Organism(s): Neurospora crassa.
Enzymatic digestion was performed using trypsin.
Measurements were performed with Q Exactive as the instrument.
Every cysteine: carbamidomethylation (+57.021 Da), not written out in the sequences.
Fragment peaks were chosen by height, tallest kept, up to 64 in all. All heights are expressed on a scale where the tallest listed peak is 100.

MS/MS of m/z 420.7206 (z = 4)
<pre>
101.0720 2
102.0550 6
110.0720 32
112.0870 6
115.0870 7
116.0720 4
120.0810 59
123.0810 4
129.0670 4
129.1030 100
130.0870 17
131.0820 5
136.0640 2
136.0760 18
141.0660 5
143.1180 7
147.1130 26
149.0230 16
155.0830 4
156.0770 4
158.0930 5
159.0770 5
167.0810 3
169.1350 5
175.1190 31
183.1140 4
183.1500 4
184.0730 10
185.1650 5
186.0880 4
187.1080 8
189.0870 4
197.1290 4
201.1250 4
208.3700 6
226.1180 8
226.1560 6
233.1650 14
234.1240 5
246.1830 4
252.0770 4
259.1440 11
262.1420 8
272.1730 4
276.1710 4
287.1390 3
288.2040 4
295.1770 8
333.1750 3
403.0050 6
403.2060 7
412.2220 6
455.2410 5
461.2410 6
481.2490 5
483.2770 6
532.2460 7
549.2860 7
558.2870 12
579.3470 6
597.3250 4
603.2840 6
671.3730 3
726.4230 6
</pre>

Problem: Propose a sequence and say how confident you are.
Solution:
  IFKPMS(+79.97)PKLPGAADK - high

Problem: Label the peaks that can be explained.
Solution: 120.0810 imm F | 129.1030 y1-H2O | 130.0870 y1-NH3 | 147.1130 y1 | 226.1180 internal PGA | 233.1650 a2 | 262.1420 y2 | 333.1750 y3 | 461.2410 y5 | 483.2770 y10-H3PO4++ | 558.2870 y6 | 597.3250 y12-H3PO4++ | 671.3730 y7

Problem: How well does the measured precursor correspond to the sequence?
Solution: We calculate m/z 420.7202, so the error is +0.9 ppm.

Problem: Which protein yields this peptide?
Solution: Fso1 (so, Q7SDK1), residues 34 to 48.

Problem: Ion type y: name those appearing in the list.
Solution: y1, y2, y3, y5, y6 and y7.

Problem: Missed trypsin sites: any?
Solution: The chain stayed uncut after K8, which makes 1.